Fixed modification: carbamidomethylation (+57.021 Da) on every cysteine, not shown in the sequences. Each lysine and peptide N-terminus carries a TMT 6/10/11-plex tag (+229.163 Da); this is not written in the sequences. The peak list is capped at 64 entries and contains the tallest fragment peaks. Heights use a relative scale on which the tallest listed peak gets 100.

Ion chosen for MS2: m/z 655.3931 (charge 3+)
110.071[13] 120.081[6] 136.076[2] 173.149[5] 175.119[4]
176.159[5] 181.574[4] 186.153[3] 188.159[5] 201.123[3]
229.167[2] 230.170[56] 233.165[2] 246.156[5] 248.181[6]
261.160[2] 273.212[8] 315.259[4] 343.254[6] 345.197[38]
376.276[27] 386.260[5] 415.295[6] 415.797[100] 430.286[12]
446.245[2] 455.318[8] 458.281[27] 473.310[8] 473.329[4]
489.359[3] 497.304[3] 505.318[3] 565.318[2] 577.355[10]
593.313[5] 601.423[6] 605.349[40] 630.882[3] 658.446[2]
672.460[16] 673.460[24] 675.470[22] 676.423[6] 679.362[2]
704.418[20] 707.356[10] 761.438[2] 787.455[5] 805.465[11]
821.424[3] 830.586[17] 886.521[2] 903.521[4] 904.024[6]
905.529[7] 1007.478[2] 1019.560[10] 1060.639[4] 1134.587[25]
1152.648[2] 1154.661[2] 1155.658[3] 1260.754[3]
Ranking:
  DLFVTVDDPKK (prob. 99%)
Modified residues: only the fixed ones
Elemental formula: C82[13C]12H153N16[15N]3O25
Monoisotopic mass: 1963.1599 Da
Mass error: -1.2 ppm
Explained intensity: 67%
Taxon: Mus musculus
Measured neutral mass: 1963.157 Da
Annotation:
110.071[13] [unknown] 120.081[6] [imm. F] 136.076[2] [unknown] 173.149[5] [unknown] 175.119[4] [unknown]
176.159[5] [unknown] 181.574[4] [unknown] 186.153[3] [unknown] 188.159[5] [unknown] 201.123[3] [int VT]
229.167[2] [unknown] 230.170[56] [cleaved tag] 233.165[2] [int LF-CO] 246.156[5] [unknown] 248.181[6] [unknown]
261.160[2] [int LF] 273.212[8] [unknown] 315.259[4] [unknown] 343.254[6] [unknown] 345.197[38] [b1]
376.276[27] [y1] 386.260[5] [unknown] 415.295[6] [unknown] 415.797[100] [y3²⁺] 430.286[12] [a2]
446.245[2] [unknown] 455.318[8] [int PK] 458.281[27] [b2] 473.310[8] [y4²⁺] 473.329[4] [unknown]
489.359[3] [unknown] 497.304[3] [unknown] 505.318[3] [unknown] 565.318[2] [unknown] 577.355[10] [a3]
593.313[5] [unknown] 601.423[6] [unknown] 605.349[40] [b3] 630.882[3] [y7²⁺] 658.446[2] [unknown]
672.460[16] [unknown] 673.460[24] [unknown] 675.470[22] [unknown] 676.423[6] [a4] 679.362[2] [unknown]
704.418[20] [b4] 707.356[10] [unknown] 761.438[2] [unknown] 787.455[5] [b5-H2O] 805.465[11] [b5]
821.424[3] [unknown] 830.586[17] [y3] 886.521[2] [b6-H2O] 903.521[4] [unknown] 904.024[6] [unknown]
905.529[7] [unknown] 1007.478[2] [unknown] 1019.560[10] [b7] 1060.639[4] [y5] 1134.587[25] [b8]
1152.648[2] [unknown] 1154.661[2] [unknown] 1155.658[3] [unknown] 1260.754[3] [y7]

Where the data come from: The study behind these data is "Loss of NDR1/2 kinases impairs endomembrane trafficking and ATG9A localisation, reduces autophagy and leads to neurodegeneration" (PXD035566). Origin (species): Mus musculus. Sample details: strain: C57BL/6J background; material: hippocampus; time: postnatal day 20; extract: total proteome (phospho-enrichment flow-through), high-pH reversed-phase fraction; tmt mix: 5 control and 5 Ndr1/2 double knockout hippocampi; fraction: high-pH fraction 4. Digestion of the proteins employed trypsin. Instrument: Orbitrap Eclipse, HCD.